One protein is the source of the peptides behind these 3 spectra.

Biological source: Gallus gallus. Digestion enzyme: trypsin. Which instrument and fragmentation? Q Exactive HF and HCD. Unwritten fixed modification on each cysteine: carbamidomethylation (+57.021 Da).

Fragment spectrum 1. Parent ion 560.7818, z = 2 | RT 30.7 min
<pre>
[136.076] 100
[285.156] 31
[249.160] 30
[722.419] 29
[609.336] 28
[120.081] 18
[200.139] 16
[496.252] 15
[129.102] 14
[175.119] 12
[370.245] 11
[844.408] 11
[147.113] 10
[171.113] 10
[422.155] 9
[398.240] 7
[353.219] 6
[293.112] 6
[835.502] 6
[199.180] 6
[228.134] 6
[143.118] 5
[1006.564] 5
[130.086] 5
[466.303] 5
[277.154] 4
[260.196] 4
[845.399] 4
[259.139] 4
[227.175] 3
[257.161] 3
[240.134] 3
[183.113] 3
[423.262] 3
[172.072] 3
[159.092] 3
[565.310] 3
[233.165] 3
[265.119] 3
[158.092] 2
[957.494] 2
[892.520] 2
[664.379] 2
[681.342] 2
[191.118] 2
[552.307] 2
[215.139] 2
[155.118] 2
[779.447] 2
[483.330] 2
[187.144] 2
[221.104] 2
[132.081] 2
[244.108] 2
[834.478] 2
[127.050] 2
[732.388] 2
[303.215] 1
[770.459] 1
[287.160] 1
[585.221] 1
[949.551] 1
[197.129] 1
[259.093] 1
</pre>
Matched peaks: y1 +K = 147.113, y2 +L = 260.196, y3 +Y = 423.262, y4 +E = 552.307, y5 +E = 681.342, y6 +Y = 844.408, y7 +L = 957.494, b2 +YL = 277.154, y1-H2O = 129.102, y1-NH3 = 130.086, b2-H2O = 259.139, a2 = 249.160, internal-YEE = 422.155, internal-YEEY = 585.221, immonium Y = 136.076
Potential peptides:
- YLYEEYLK (99%)
Probably mixed in: LGNIIIGYTR, charge 2, m/z 560.33; its peaks: b2 = 171.113, y1 = 175.119, b3 = 285.156, b4 = 398.240, y4 = 496.252, y5 = 609.336, y6 = 722.419, y7 = 835.502, y8 = 949.551, y9 = 1006.564

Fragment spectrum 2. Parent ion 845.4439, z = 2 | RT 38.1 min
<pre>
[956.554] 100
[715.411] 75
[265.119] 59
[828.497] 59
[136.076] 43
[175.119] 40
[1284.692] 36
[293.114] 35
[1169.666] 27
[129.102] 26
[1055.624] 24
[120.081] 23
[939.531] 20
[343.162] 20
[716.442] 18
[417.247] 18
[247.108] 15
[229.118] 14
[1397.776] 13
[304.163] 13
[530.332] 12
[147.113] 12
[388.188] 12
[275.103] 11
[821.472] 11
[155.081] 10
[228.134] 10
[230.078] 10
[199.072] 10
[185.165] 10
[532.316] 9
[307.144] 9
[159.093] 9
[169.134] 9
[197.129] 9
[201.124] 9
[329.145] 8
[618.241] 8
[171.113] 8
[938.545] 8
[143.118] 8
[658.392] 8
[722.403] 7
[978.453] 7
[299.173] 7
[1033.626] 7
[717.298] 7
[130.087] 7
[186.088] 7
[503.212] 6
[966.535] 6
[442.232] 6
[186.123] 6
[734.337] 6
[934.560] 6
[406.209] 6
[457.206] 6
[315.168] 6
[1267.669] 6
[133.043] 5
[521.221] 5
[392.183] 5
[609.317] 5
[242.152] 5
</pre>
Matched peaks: y1 +R = 175.119, y2 +E = 304.163, y3 +L = 417.247, y4 +I = 530.332, y5 +Q = 658.392, y6 +G = 715.411, y7 +L = 828.497, y8 +Q = 956.554, y9 +V = 1055.624, y10 +N = 1169.666, y11 +D = 1284.692, y12 +L = 1397.776, b2 +EY = 293.114, b4 +LD = 521.221, b6 +NV = 734.337, y8-H2O = 938.545, y8-NH3 = 939.531, y11-NH3 = 1267.669, b2-H2O = 275.103, b3-H2O = 388.188, b4-H2O = 503.212, b5-NH3 = 618.241, a2 = 265.119, internal-LG-CO = 143.118, internal-LG = 171.113, internal-GQ = 186.088, internal-LD-CO = 201.124, internal-VQ = 228.134, internal-LD = 229.118, internal-DN = 230.078, internal-QL = 242.152, internal-QLG = 299.173, internal-DNV = 329.145, internal-LDN = 343.162, internal-YLD = 392.183, internal-LDNV = 442.232, internal-DNVQ = 457.206, immonium Y = 136.076
Potential peptides:
- EYLDNVQLGQILER (99%)

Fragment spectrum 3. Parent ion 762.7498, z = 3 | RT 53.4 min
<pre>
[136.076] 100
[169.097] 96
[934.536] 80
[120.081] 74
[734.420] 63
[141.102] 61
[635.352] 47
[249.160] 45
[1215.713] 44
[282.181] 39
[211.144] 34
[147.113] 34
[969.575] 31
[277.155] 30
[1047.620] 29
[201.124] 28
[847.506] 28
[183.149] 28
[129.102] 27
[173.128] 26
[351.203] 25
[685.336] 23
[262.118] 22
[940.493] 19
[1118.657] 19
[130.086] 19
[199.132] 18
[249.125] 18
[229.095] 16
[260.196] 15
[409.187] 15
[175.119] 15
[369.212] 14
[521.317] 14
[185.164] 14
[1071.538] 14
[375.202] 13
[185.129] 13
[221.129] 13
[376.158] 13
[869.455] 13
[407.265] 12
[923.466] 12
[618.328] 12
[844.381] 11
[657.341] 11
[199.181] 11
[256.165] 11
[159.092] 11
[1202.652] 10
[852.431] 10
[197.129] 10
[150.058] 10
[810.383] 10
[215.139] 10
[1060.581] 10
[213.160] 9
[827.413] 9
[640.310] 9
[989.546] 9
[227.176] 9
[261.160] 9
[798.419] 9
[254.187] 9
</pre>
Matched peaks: y1 +K = 147.113, y2 +L = 260.196, y3 +F = 407.265, y4^2+ +N = 261.160, y5 +N = 635.352, y6 +V = 734.420, y7 +L = 847.506, y8 +S = 934.536, y9 +I = 1047.620, y10 +A = 1118.657, y11 +P = 1215.713, b2 +YL = 277.155, b5 +FNF = 685.336, b6 +I = 798.419, b7 +A = 869.455, b8 +A = 940.493, b9 +M = 1071.538, y1-H2O = 129.102, y1-NH3 = 130.086, y5-NH3 = 618.328, b7-NH3 = 852.431, b8-NH3 = 923.466, a2 = 249.160, a5 = 657.341, internal-PA-CO = 141.102, internal-PA = 169.097, internal-IS-CO = 173.128, internal-IA = 185.129, internal-LV-CO = 185.164, internal-IS = 201.124, internal-LV = 213.160, internal-NN = 229.095, internal-IAA = 256.165, internal-FN = 262.118, internal-PAI = 282.181, internal-PAIS = 369.212, internal-LFN = 375.202, internal-FNF = 409.187, immonium F = 120.081, immonium Y = 136.076
Potential peptides:
- YLFNFIAAMPAISLVNNFLK (99%)

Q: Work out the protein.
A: ATP-binding cassette sub-family D member 3 (ABCD3, Q5F4B9).

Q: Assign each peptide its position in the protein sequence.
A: YLFNFIAAMPAISLVNNFLK (127-146), YLYEEYLK (163-170), EYLDNVQLGQILER (545-558).

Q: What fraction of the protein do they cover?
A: The protein has 660 residues and they cover 42 of them (6%).